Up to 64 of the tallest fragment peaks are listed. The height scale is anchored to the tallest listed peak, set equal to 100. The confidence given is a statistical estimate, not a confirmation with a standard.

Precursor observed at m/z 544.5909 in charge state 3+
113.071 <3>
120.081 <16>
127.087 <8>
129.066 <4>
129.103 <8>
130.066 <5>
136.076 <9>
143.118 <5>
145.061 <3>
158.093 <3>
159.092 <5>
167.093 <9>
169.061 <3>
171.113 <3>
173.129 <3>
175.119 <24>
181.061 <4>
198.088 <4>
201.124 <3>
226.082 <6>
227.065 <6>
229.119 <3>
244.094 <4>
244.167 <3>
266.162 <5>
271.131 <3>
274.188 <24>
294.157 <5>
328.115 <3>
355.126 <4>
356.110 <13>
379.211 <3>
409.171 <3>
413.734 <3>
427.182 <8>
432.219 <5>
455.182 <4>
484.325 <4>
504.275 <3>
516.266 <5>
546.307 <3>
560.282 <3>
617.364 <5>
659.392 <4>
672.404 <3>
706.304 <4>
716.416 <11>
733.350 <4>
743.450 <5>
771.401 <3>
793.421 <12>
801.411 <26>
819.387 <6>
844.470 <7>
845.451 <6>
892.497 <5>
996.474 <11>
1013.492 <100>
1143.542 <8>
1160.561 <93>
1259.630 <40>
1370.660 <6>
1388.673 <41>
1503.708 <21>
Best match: QDEVFPDREHFGR
Certainty: confident
Chemical formula: C71H102N22O23
Precursor error: +1.3 ppm
Explained intensity: 66%
Cleavages seen: 9 of 12
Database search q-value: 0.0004
Neutral mass: 1630.751 Da
Order taken from the database: P6-D7, R8-E9, F11-G12
Identified fragments:
113.071 <3> [?]
120.081 <16> [imm(F)]
127.087 <8> [?]
129.066 <4> [?]
129.103 <8> [?]
130.066 <5> [?]
136.076 <9> [?]
143.118 <5> [?]
145.061 <3> [?]
158.093 <3> [y1-NH3]
159.092 <5> [?]
167.093 <9> [?]
169.061 <3> [?]
171.113 <3> [?]
173.129 <3> [?]
175.119 <24> [y1]
181.061 <4> [?]
198.088 <4> [?]
201.124 <3> [internal EV-CO]
226.082 <6> [b2-H2O]
227.065 <6> [b2-NH3]
229.119 <3> [internal EV]
244.094 <4> [b2]
244.167 <3> [?]
266.162 <5> [?]
271.131 <3> [?]
274.188 <24> [?]
294.157 <5> [?]
328.115 <3> [?]
355.126 <4> [b3-H2O]
356.110 <13> [b3-NH3]
379.211 <3> [y3]
409.171 <3> [?]
413.734 <3> [?]
427.182 <8> [?]
432.219 <5> [?]
455.182 <4> [b4-NH3]
484.325 <4> [?]
504.275 <3> [?]
516.266 <5> [y4]
546.307 <3> [?]
560.282 <3> [?]
617.364 <5> [?]
659.392 <4> [?]
672.404 <3> [?]
706.304 <4> [?]
716.416 <11> [?]
733.350 <4> [?]
743.450 <5> [?]
771.401 <3> [?]
793.421 <12> [?]
801.411 <26> [y6]
819.387 <6> [?]
844.470 <7> [?]
845.451 <6> [?]
892.497 <5> [?]
996.474 <11> [y8-NH3]
1013.492 <100> [y8]
1143.542 <8> [y9-NH3]
1160.561 <93> [y9]
1259.630 <40> [y10]
1370.660 <6> [y11-H2O]
1388.673 <41> [y11]
1503.708 <21> [y12]

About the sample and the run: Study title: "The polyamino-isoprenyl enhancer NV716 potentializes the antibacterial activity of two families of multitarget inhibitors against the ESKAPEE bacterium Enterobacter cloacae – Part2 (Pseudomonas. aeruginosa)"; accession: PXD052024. Organism of origin: Pseudomonas aeruginosa BWHPSA046. Peptides were produced with trypsin as the protease. Which instrument? Q Exactive Plus. Fragments with a clear isotope pattern were recalculated as singly charged ions.